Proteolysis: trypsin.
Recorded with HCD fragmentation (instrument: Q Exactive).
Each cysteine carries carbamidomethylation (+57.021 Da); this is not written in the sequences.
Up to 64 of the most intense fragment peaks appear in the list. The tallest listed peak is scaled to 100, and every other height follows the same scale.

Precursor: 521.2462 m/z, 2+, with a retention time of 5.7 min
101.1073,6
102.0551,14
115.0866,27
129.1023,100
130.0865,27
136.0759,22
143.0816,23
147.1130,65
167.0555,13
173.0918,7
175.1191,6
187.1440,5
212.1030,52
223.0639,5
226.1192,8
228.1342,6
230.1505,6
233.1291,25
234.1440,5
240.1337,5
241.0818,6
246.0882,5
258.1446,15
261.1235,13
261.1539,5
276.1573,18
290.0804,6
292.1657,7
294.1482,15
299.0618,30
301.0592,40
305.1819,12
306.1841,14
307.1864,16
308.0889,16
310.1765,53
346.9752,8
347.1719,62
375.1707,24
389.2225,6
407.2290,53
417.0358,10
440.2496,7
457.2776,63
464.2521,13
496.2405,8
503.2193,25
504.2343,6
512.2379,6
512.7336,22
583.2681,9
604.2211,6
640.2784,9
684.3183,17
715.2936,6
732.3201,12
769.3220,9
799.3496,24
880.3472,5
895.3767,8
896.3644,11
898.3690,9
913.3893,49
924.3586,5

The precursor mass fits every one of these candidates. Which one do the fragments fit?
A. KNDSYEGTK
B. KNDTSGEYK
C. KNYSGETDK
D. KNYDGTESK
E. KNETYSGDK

Choice B, KNDTSGEYK.

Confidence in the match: 0.99
Identified fragments:
101.11 a1
102.06 E immonium
129.10 y1-H2O
130.09 y1-NH3
136.08 Y immonium
147.11 y1
226.12 b2-NH3
292.17 y2-H2O
310.18 y2
496.24 y4
512.24 precursor-H2O 2+
512.73 precursor-NH3 2+
583.27 y5
684.32 y6
715.29 b7-NH3
732.32 b7
799.35 y7
895.38 b8
896.36 y8-NH3
913.39 y8